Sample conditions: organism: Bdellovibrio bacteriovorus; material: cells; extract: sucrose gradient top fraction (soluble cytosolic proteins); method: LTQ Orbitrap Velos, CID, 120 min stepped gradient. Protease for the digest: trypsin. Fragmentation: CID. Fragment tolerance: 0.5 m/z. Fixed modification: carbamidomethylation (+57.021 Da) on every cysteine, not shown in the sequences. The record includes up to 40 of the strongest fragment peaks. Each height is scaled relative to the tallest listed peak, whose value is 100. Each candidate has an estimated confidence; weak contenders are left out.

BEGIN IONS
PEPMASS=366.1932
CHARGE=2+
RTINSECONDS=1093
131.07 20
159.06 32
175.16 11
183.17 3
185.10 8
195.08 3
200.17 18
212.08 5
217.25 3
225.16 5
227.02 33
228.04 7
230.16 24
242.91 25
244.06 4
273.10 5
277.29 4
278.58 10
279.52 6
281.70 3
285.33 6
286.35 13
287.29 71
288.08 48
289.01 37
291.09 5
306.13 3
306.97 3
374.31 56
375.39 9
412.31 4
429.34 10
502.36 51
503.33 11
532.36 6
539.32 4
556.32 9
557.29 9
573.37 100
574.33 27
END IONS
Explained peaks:
m/z 175.16: y1
m/z 374.31: y3
m/z 502.36: y4
m/z 573.37: y5
m/z 287.29: y5^2
m/z 159.06: b2
m/z 230.16: b3
m/z 429.34: b5
m/z 556.32: y5-17
m/z 212.08: b3-18
m/z 412.31: b5-17
m/z 539.32: b6-18
m/z 131.07: a2
m/z 375.39: y3 M+1
m/z 503.33: y4 M+1
m/z 574.33: y5 M+1
Suggested sequence: SAAQAQR
Confidence: high
Molecular formula: C28H50N12O11 | Calculated monoisotopic mass: 730.3722 Da | Mass error: -0.5 ppm | Backbone bonds with an ion: 5 of 6